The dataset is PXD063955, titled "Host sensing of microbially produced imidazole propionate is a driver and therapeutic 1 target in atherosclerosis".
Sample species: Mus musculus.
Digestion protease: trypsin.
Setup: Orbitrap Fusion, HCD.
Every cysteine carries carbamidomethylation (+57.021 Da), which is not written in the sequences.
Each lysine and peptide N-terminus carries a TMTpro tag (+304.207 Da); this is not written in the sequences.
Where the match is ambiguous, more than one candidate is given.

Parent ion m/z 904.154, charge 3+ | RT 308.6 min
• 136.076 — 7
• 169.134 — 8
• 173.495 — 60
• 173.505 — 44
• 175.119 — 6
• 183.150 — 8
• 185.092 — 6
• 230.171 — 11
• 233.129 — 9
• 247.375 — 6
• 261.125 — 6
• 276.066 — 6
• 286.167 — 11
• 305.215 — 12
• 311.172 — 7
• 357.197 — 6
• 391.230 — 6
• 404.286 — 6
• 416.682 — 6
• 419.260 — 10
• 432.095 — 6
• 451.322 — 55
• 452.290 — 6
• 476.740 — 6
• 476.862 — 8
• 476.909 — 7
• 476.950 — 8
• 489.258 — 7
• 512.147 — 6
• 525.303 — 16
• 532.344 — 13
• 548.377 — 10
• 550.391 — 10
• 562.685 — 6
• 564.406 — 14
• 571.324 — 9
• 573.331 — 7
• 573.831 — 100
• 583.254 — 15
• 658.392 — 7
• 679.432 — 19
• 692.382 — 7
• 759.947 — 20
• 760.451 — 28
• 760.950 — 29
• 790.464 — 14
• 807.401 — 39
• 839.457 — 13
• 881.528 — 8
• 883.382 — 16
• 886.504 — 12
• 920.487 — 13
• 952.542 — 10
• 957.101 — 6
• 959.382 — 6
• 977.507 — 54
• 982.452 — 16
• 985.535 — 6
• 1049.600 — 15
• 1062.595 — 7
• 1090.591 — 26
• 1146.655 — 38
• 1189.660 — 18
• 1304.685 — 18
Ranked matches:
  NLCDLGIVDPYPPLCDIK	99%
Molecular formula: C109[13C]14H198N24[15N]4O35S2; Share of listed intensity explained: 54%; Backbone bonds with an ion: 15 of 17; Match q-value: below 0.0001; Source protein: Methionine aminopeptidase 2 (Metap2, O08663); Position in protein: 434-451; Protein's organism: Mus musculus; Observed mass: 2709.440 Da; Order not shown by the fragments: C3-D4, P10-Y11
Peak annotations: 136.076 [imm. Y]; 233.129 [int(PY-CO)]; 261.125 [int(PY)]; 276.066 [int(CD)]; 305.215 [intact tag]; 419.260 [b1]; 451.322 [y1]; 525.303 [y6²⁺]; 532.344 [b2]; 564.406 [y2]; 573.831 [y7²⁺]; 583.254 [int(PPLCD)]; 679.432 [y3]; 807.401 [b4]; 839.457 [y4]; 920.487 [b5]; 952.542 [y5]; 977.507 [b6]; 1049.600 [y6]; 1062.595 [a7]; 1090.591 [b7]; 1146.655 [y7]; 1189.660 [b8]; 1304.685 [b9]